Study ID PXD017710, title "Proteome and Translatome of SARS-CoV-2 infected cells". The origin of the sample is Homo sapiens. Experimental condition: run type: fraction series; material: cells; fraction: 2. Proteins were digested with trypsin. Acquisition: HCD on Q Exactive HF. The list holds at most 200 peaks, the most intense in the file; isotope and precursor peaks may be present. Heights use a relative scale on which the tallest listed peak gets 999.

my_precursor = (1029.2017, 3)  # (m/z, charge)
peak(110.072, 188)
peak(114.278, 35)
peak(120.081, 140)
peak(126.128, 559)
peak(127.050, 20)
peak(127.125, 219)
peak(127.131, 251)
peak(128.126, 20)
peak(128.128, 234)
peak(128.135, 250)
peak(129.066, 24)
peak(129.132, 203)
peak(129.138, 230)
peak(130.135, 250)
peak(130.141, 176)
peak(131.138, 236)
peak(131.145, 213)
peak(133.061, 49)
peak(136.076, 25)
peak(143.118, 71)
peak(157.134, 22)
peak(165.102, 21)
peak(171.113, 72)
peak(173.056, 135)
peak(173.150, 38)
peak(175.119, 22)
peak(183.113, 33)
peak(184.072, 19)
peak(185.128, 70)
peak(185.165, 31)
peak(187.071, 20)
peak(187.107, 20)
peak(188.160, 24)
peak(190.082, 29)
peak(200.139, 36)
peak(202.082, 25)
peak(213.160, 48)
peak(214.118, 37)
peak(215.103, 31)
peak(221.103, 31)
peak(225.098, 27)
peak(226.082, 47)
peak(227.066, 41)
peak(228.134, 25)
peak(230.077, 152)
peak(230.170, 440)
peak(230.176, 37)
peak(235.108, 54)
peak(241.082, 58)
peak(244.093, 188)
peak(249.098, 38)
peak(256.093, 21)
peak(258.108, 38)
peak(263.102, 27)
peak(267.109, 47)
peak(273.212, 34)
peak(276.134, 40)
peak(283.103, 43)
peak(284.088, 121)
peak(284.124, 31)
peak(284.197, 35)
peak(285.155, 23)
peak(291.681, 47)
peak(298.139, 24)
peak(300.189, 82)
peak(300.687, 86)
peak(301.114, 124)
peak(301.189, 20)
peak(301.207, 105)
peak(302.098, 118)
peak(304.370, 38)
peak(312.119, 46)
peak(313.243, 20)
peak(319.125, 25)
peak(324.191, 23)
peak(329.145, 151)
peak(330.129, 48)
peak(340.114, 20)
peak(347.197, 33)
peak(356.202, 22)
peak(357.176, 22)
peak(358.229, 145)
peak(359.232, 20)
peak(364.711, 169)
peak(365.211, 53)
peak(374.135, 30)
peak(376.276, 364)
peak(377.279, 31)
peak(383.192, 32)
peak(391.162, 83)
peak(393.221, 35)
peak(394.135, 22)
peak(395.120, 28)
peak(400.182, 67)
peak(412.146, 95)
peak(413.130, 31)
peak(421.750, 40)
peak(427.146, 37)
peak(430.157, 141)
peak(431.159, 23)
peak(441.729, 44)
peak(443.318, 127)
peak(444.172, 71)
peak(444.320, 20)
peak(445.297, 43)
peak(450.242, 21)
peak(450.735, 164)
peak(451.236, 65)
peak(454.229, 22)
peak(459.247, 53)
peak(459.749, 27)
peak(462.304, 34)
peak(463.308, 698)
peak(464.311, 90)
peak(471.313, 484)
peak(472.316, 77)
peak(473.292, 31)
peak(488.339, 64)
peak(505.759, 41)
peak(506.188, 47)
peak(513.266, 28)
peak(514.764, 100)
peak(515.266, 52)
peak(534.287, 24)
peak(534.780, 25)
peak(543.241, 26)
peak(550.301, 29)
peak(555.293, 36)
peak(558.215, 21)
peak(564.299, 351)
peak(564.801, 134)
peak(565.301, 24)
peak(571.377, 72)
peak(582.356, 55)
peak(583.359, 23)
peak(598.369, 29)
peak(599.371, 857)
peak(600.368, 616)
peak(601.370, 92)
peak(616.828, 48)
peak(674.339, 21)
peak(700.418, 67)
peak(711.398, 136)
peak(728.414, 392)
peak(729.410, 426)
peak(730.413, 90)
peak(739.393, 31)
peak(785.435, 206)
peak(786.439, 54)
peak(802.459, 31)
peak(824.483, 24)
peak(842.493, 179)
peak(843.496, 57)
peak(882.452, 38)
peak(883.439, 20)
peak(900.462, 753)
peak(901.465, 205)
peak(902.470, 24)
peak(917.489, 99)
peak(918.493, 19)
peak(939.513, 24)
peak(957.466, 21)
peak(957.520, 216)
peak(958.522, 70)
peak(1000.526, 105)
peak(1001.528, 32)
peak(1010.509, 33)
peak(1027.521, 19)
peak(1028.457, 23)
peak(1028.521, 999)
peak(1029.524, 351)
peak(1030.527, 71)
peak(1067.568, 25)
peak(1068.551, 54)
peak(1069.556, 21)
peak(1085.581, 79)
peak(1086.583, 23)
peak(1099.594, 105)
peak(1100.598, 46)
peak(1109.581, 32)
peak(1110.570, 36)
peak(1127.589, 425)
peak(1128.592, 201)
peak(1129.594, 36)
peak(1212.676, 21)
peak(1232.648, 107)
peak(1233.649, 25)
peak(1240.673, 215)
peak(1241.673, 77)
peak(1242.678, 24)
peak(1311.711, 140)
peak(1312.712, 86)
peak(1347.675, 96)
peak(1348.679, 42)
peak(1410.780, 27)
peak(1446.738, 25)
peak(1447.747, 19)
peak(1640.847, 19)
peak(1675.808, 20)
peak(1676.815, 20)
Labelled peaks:
mz,ion
110.07,imm(H)
120.08,imm(F)
126.13,tag reporter
127.13,tag reporter
127.13,tag reporter
128.13,tag reporter
128.13,tag reporter
128.14,tag reporter
129.13,tag reporter
129.14,tag reporter
130.14,tag reporter
130.14,tag reporter
131.14,tag reporter
131.15,tag reporter
143.12,internal GL-CO
157.13,internal LA-CO
171.11,internal GL
173.06,internal GD
185.13,internal LA
185.17,internal VL-CO
187.07,internal EG
187.11,internal DV-CO
200.14,internal QV-CO
202.08,internal ND-CO
213.16,internal VL
214.12,internal VN
215.10,internal DV
225.10,internal HS
228.13,internal QV
230.08,internal ND
230.17,cleaved tag
235.11,internal DF-CO
244.09,internal DQ
249.10,internal EH-H2O
258.11,internal QE
263.10,internal DF
267.11,internal EH
273.21,a(1)
276.13,internal FQ
284.09,internal EGD-H2O
284.20,internal VLA
285.16,internal AVN
291.68,y(3)-H2O++
300.69,y(3)++
301.11,internal GDQ
301.19,y(3)++ M+1
301.21,b(1)
302.10,internal EGD
329.15,internal VND
330.13,internal DVD
356.20,y(4)-H2O++
357.18,internal QDI
358.23,b(2)
359.23,b(2) M+1
376.28,y(1)
377.28,y(1) M+1
391.16,internal DFQ
400.18,internal GDQV
421.75,y(5)++
430.16,internal QEGD
431.16,internal QEGD M+1
443.32,a(3)
444.17,internal NDVD
444.32,a(3) M+1
445.30,y(2)-H2O
463.31,y(2)
464.31,y(2) M+1
471.31,b(3)
472.32,b(3) M+1
506.19,internal DFQD
534.29,y(7)-H2O++
534.78,y(7)-NH3++
571.38,a(4)
582.36,y(3)-H2O
583.36,y(3)-H2O M+1
599.37,b(4)
616.83,y(8)++
674.34,y(9)++
700.42,a(5)
711.40,y(4)-H2O
728.41,b(5)
729.41,y(4)
730.41,y(4) M+1
785.44,b(6)
786.44,b(6) M+1
824.48,y(5)-H2O
842.49,y(5)
843.50,y(5) M+1
882.45,b(7)-H2O
883.44,b(7)-NH3
900.46,b(7)
901.47,b(7) M+1
902.47,b(7) M+2
939.51,y(6)-H2O
957.52,y(6)
958.52,y(6) M+1
1010.51,b(8)-H2O
1067.57,y(7)-H2O
1068.55,y(7)-NH3
1069.56,y(7)-NH3 M+1
1085.58,y(7)
1086.58,y(7) M+1
1099.59,a(9)
1100.60,a(9) M+1
1109.58,b(9)-H2O
1110.57,b(9)-NH3
1127.59,b(9)
1128.59,b(9) M+1
1129.59,b(9) M+2
1212.68,a(10)
1232.65,y(8)
1233.65,y(8) M+1
1240.67,b(10)
1241.67,b(10) M+1
1242.68,b(10) M+2
1311.71,b(11)
1312.71,b(11) M+1
1347.68,y(9)
1348.68,y(9) M+1
1410.78,b(12)
1446.74,y(10)
1447.75,y(10) M+1
1675.81,y(12)
1676.82,y(12) M+1
Sequence: [TMT6plex]-AGLQEGDQVLAVNDVDFQDIEHSK[TMT6plex]
Match confidence: 99%
Mods: a TMT 6/10/11-plex tag on the N-terminus and a TMT 6/10/11-plex tag on K24 | Theoretical neutral mass: 3084.5770 Da | From protein: PDZ domain-containing protein 11 (PDZD11, Q5EBL8) | Location: 86-109 | Neutral mass: 3084.583 Da | Order not shown by the fragments: Q8-V9, N13-D14